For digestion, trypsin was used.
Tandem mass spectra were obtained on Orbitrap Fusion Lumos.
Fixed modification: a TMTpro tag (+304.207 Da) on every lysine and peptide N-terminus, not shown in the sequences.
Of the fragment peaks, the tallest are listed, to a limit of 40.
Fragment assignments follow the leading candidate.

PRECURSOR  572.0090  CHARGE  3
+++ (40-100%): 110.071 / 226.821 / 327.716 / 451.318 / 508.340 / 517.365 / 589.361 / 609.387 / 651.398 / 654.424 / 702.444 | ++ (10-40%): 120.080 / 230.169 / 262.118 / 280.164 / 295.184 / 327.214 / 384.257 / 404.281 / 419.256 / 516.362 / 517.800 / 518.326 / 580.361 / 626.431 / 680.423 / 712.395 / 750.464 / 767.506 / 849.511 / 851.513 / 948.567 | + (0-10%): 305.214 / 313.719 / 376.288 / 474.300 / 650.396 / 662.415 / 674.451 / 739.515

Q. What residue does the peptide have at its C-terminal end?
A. Lysine (K).

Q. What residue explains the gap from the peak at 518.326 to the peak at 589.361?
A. Spacing 71.035 -> alanine (A), residue mass 71.037.

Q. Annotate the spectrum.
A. 451.318 = y1 | 508.340 = y2 | 609.387 = y3 | 680.423 = y4 | 419.256 = b1 | 518.326 = b2 | 589.361 = b3 | 702.444 = b4 | 849.511 = b5 | 662.415 = y4-H2O | 674.451 = a4 | 120.080 = immonium F | 305.214 = tag ion

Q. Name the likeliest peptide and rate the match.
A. NVAIFNAATGK
Conf.: 99%

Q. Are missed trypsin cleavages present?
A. No missed cleavages.

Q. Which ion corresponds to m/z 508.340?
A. m/z 508.340 is assigned as y2, that is, the last 2 residues (GK), charge 1+.

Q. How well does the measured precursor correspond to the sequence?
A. Against the calculated m/z of 572.0096, the error is -1.1 ppm.

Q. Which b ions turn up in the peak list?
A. b1, b2, b3, b4 and b5.